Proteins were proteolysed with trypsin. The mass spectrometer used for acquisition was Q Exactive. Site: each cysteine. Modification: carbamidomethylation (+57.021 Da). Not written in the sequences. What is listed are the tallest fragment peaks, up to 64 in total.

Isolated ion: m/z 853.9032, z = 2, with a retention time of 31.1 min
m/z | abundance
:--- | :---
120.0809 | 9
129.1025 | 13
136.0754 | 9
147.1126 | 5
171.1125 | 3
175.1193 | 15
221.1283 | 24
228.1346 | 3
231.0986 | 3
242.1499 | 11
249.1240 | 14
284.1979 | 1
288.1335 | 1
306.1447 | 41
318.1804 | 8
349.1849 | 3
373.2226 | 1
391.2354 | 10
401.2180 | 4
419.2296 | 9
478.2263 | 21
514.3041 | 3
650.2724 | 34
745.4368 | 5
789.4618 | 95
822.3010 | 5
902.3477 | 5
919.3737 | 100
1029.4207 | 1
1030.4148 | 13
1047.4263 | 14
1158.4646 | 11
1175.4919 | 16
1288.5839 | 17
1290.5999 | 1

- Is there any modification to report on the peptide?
  No, nothing to report.

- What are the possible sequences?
  TFGLLQQPGDGDESSR (confident, 99%)

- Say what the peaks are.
  919.3737 = y9, 306.1447 = b3, 650.2724 = y6, 221.1283 = a2, 478.2263 = y4, 1288.5839 = y12, 1175.4919 = y11, 175.1193 = y1, 249.1240 = b2, 1047.4263 = y10, 1030.4148 = y10-NH3, 1158.4646 = y11-NH3, 242.1499 = internal-LQ, 391.2354 = a4, 120.0809 = F immonium, 419.2296 = b4, 318.1804 = internal-FGL, 902.3477 = y9-NH3, 401.2180 = b4-H2O, 349.1849 = y3, 514.3041 = b5-H2O, 171.1125 = internal-GL, 1029.4207 = y10-H2O, 288.1335 = b3-H2O, 284.1979 = internal-GLL